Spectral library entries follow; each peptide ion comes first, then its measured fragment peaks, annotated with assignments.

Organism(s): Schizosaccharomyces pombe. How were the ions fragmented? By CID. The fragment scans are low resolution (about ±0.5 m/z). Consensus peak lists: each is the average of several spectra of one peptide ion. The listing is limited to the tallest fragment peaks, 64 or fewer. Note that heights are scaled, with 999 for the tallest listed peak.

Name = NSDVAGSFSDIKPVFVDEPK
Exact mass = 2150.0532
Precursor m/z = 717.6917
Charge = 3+
MZ           Relative     assignment
--------------------------------------
317.10       36           b3
416.10       45           b4
466.20       39
469.30       33
487.20       43           b5
488.50       51
530.00       42
586.30       55
587.30       37
589.40       30
611.50       190          b12^2
643.80       41
664.60       43
665.20       38
671.60       63
673.70       30
674.50       40
676.20       55
677.10       54
678.40       54
679.60       36
681.60       41
682.20       132
683.00       94
685.50       36
686.80       70
687.60       52
690.80       137
691.80       66
692.80       34
695.30       73
697.30       127
699.10       132
700.50       188          b14-18^2
701.60       50
702.30       73
703.30       48
704.60       66
706.10       189
707.00       36
708.60       159
709.40       51
760.80       38
804.60       65           y14^2
806.00       32
833.10       561          y15^2
859.40       35
860.70       34
865.90       38
868.70       999          y16^2
870.50       33
906.90       40
918.20       344          y17^2
919.10       41
930.40       58           y8
931.50       33           y8 13C
945.70       31
966.80       30
967.50       32
975.40       237          y18^2
976.10       431
1010.30      34
1019.30      42
1024.10      120
Match confidence: 99%

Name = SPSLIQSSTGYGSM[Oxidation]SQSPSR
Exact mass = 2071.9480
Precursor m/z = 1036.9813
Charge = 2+
MZ           Relative     assignment
--------------------------------------
359.20       146          y3
446.30       258          y4
498.40       134          b5
608.60       98
626.40       170          b6
661.40       217          y6
662.60       86           y6 13C
695.20       74           b7-18
696.60       101          b7-17
808.50       106          y7
865.20       80
888.50       118
895.50       254          y8
896.40       77           y8 13C
952.40       999          y9
953.50       222          y9 13C
996.40       248
997.10       86
1001.00      69
1004.00      113
1005.50      269
1009.90      269
1010.90      125
1019.40      565
1020.50      132
1028.00      108          prec-18^2
1050.70      76
1085.70      127
1104.60      111          b11-17
1115.50      251          y10
1116.30      90           y10 13C
1117.10      202
1121.80      198
1122.90      92
1142.60      126
1172.40      499          y11
1173.50      174          y11 13C
1221.60      96
1273.60      255          y12
1274.60      121          y12 13C
1360.50      356          y13
1361.50      161          y13 13C
1411.70      112
1413.70      75
1429.80      100
1447.60      563          y14
1448.70      318          y14 13C
1511.20      115
1558.70      184          y15-17
1559.30      108
1564.30      76
1575.70      251          y15
1576.60      155          y15 13C
1592.10      111
1609.60      98
1628.00      204
1628.60      83
1629.70      111
1688.80      82           y16
1689.70      78           y16 13C
1696.80      169          b17-18
1697.80      125
1714.40      124
1715.90      153
Match confidence: 99%

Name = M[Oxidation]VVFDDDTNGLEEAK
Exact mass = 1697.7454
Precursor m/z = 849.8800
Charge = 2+
MZ           Relative     assignment
--------------------------------------
247.20       40           b2
282.10       64
329.20       53
346.20       337          b3
347.20       83           y3
429.40       40
458.30       37           y4-18
476.30       113          y4
493.20       64           b4
608.30       65           b5
625.50       73
646.30       146          y6
710.10       49
717.70       45
723.40       71           b6
724.50       34           b6 13C
727.20       63
757.00       34
760.40       144          y7
761.40       72           y7 13C
772.80       37
781.50       34
786.80       80
794.60       72
804.70       63
808.80       81
813.60       47
815.10       87
818.10       187
818.80       58
820.40       74           b7-18
823.00       114
827.50       48
832.30       196
838.30       86           b7
841.00       125          prec-18^2
861.60       50
921.40       37           b8-18
939.40       47           b8
976.50       161          y9
977.40       63           y9 13C
1053.50      56           b9
1074.30      47
1091.50      261          y10
1092.50      107          y10 13C
1188.60      44           y11-18
1189.50      47           y11-17
1206.50      426          y11
1207.60      221          y11 13C
1223.50      70           b11
1334.60      42           b12-18
1335.60      108          y12-18 or b12-17
1336.60      106
1353.40      999          y12
1354.50      435          y12 13C
1356.10      80
1434.90      37
1435.80      35
1452.50      411          y13
1453.60      197          y13 13C
1481.60      47           b13
1482.50      36           b13 13C
1552.50      59
1553.40      52
Match confidence: 99%

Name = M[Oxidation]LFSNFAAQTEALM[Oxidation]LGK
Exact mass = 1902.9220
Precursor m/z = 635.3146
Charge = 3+
MZ           Relative     assignment
--------------------------------------
261.10       73           b2
317.20       111          y3
408.30       90           b3
414.40       65
449.70       116          b8^2
464.30       153          y4
495.00       107
530.30       99
555.30       121          b10-18^2
556.10       77
564.50       215          b10^2
569.20       71
577.40       198          y5
582.90       73
598.80       87
600.10       108
602.40       88
604.30       81
605.30       65
608.40       292
609.40       141
611.20       76
614.10       155
614.90       93
616.30       121
617.50       237
618.20       134
619.90       293          b11-18^2
620.50       160
621.50       95
623.70       999
624.70       115
626.30       309
648.40       177          y6
655.60       71
664.40       181          b12^2
664.90       73
720.80       139          b13^2
721.40       100
739.80       125
740.30       96
741.20       85
756.00       93
756.40       109          b6
777.50       238          y7
778.50       139          y7 13C
784.60       256
785.70       133
794.50       378          b14^2
794.80       77
805.00       77
810.40       71           b7-17
813.70       368
814.40       73
816.60       115
821.50       68
827.40       124          b7
842.10       92           b15-18^2
851.10       349          b15^2
870.40       110
878.40       176
879.60       420          b16^2
880.60       76
1026.50      113          b9
Match confidence: 99%

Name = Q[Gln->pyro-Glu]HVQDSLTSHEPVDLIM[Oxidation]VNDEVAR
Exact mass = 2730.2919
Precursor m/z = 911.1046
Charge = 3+
MZ           Relative     assignment
--------------------------------------
476.20       76           b4
591.30       121          b5
646.40       98
660.40       87
703.40       381          y6
704.70       102
708.10       75
712.70       79
721.30       128          b13^2
722.30       120
744.10       84           y13^2
769.80       108
771.00       102
773.40       148          b7-18
778.90       896          b14^2
779.50       317
780.40       84
802.40       385          y7
803.70       110
821.40       122
826.60       80           b15-18^2
835.30       999          b15^2
836.00       333
853.70       99
869.10       113
875.70       145
877.40       120          y15^2
878.20       137
881.60       76
883.00       137          b16-18^2
883.90       157
885.40       238
889.80       390
892.20       500          b16^2
893.00       208
894.00       109
934.20       82
949.40       657          y8
950.50       246          y8 13C
965.70       561          b17^2
966.50       135
971.20       181          y17^2
1015.20      185          b18^2
1016.00      92
1062.60      309          y9
1063.70      97           y9 13C
1071.10      91           y19^2
1072.00      167          b19^2
1072.70      107
1128.60      174          y20^2
1129.90      178          b20^2
1175.70      220          y10
1184.10      225
1185.10      91
1192.40      101
1194.30      166          b21^2
1242.20      182          y22^2
1243.50      224          b22^2
1245.40      162          b11
1246.60      87           b11 13C
1279.40      201          b23^2
1290.60      125          y11
1486.90      108          y13
1557.90      90
Match confidence: 99%